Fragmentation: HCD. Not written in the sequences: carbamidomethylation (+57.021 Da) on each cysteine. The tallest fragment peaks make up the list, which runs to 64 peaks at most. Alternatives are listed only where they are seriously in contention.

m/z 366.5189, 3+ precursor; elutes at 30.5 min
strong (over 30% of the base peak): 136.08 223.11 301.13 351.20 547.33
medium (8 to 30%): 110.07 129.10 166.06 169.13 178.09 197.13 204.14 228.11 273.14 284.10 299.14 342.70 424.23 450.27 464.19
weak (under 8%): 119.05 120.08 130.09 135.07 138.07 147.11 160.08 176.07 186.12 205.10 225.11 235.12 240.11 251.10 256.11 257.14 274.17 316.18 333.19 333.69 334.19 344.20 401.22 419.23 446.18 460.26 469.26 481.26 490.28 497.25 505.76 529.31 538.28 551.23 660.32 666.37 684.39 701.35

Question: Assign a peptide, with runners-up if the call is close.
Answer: SYYHPVFGK
Chance of being right: 0.99

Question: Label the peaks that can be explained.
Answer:
mz,ion
147.11,y1 +K
204.14,y2 +G
351.20,y3 +F
450.27,y4 +V
547.33,y5 +P
274.17,y5++
684.39,y6 +H
342.70,y6++
424.23,y7++ +Y
505.76,y8++ +Y
251.10,b2 +SY
551.23,b4 +YH
129.10,y1-H2O
130.09,y1-NH3
186.12,y2-H2O
333.19,y3-H2O
223.11,a2
169.13,int(PV-CO)
197.13,int(PV)
205.10,int(FG)
235.12,int(HP)
273.14,int(YH-CO)
301.13,int(YH)
334.19,int(HPV)
344.20,int(PVF)
401.22,int(PVFG)
464.19,int(YYH)
481.26,int(HPVF)
497.25,int(YHPV)
110.07,imm(H)
120.08,imm(F)
136.08,imm(Y)

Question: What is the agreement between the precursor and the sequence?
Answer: The calculated m/z is 366.5187, so the error is +0.6 ppm.

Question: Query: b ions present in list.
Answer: b2 and b4.

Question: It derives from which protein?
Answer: Carbohydrate sulfotransferase 8 (CHST8, Q9H2A9), residues 277 to 285 (not unique: other genes encoding it, 1).

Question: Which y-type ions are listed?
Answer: y1, y2, y3, y4, y5, y6, y7 and y8.